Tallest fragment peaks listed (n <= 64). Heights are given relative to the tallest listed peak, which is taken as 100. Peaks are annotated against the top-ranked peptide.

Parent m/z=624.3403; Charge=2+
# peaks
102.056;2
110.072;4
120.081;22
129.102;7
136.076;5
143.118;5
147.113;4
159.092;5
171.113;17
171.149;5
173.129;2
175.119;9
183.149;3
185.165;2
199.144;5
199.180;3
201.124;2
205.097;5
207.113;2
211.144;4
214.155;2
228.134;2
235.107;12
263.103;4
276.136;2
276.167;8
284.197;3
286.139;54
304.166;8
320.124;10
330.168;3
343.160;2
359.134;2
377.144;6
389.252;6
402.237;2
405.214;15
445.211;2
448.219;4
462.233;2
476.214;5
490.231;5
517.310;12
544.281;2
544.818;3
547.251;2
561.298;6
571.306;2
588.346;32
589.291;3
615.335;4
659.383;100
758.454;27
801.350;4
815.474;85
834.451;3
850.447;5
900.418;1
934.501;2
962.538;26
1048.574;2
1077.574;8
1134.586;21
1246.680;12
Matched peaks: {"y1": 175.119, "y2": 276.167, "y3": 389.252, "y4": 517.310, "y5": 588.346, "y6": 659.383, "y7": 758.454, "y8": 815.474, "y9": 962.538, "y10": 1077.574, "y11": 1134.586, "b2": 171.113, "b3": 286.139, "b5": 490.231, "b6": 589.291, "a2": 143.118, "a5": 462.233, "precursor-H2O 2+": 615.335, "int(FG)": 205.097, "int(GVA)": 228.134, "int(DF-CO)": 235.107, "int(DF)": 263.103, "int(FGV)": 304.166, "int(GDF)": 320.124, "int(GDFG)": 377.144, "immonium F": 120.081}
Sequence: LGDFGVAAQLTR [firm]
Modified residues: none
Chemical formula: C55H90N16O17
Calculated monoisotopic mass: 1246.6670 Da
Precursor error: -0.8 ppm
Explained intensity: 78%
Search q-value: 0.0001

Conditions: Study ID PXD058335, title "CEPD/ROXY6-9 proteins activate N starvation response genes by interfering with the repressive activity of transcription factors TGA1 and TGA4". Sample origin: Arabidopsis thaliana. Proximity labeling (TurboID) was used to identify proteins near the glutaredoxin-like protein ROXY9/CEPD in Arabidopsis roots, to understand how CEPDs activate nitrogen starvation response genes through TGA1/TGA4 transcription factors. Roots from UBQ10:HA2-TurboID-ROXY9 lines (cepd quadruple mutant background) and a UBQ10:HA2-TurboID control line, grown under full-nutrition or full-to-low nitrogen transfer regimes, were biotin-labeled in 4 independent experiments. Cleaved with trypsin. Mass spectrometer: Q Exactive HF. Multiply charged fragments may be listed at their singly charged m/z, since the data were charge-deconvoluted.